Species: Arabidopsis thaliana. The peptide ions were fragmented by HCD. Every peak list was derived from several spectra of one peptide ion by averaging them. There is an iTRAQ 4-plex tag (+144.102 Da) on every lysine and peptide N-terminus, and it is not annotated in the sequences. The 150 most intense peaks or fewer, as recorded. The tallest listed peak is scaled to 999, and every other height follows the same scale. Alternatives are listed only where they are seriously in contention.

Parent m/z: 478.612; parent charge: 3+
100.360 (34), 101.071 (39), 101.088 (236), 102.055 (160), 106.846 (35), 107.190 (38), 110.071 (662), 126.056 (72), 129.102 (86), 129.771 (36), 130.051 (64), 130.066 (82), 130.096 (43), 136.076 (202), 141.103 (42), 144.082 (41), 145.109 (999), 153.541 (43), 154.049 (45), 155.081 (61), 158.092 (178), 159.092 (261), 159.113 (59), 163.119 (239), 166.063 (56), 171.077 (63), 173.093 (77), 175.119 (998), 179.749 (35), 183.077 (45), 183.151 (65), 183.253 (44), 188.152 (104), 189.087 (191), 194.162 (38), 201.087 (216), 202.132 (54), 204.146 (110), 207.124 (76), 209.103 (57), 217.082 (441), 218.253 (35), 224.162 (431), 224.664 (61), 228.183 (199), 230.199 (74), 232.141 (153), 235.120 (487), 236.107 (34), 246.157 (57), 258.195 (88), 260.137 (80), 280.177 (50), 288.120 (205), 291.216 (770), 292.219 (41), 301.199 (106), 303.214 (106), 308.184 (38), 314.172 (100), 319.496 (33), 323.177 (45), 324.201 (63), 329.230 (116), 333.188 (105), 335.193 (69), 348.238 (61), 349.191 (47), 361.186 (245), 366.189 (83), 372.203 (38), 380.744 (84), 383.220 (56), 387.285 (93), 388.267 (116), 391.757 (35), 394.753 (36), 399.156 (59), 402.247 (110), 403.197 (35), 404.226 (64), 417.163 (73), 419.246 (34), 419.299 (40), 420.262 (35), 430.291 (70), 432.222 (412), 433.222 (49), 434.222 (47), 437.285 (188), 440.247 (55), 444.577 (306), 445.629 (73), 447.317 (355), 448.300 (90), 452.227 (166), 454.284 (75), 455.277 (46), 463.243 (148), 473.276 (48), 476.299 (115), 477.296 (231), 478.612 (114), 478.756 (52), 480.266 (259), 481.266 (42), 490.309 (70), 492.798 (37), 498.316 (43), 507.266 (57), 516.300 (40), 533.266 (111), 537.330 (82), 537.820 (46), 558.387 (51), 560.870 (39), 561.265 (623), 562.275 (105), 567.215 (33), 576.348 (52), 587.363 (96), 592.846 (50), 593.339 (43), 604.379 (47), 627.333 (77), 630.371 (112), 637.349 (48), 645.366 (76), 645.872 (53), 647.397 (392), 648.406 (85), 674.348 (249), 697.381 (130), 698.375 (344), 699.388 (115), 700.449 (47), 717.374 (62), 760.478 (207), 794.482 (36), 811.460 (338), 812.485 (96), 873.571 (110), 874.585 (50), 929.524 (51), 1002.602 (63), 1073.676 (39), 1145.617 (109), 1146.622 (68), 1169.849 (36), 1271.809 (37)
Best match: SEAELLAEKR
Probability: 99%
Could also be: none
Chemical formula: C56[13C]6H108N16[15N]2O20 | Share of listed intensity explained: 38% | Backbone bonds with an ion: 8 of 9
Peak assignments: imm(E) at 102.055, cleaved tag at 145.109, y1-NH3 at 158.092, y1 at 175.119, a1 at 204.146, y2++ at 224.162, y2++ M+1 at 224.664, b1 at 232.141, int AEL at 314.172, y4++ at 324.201, a2 at 333.188, b2 at 361.186, y5++ at 380.744, a3 at 404.226, y2-NH3 at 430.291, b3 at 432.222, b3 M+1 at 433.222, y6++ at 437.285, y2 at 447.317, p+++ at 478.612, y7-H2O++ at 492.798, a4 at 533.266, y8++ at 537.330, b4 at 561.265, b4 M+1 at 562.275, y9-H2O++ at 592.846, y9-NH3++ at 593.339, y4 at 647.397, y4 M+1 at 648.406, b5 at 674.348, y5 at 760.478, y6 at 873.571, y6 M+1 at 874.585, y7 at 1002.602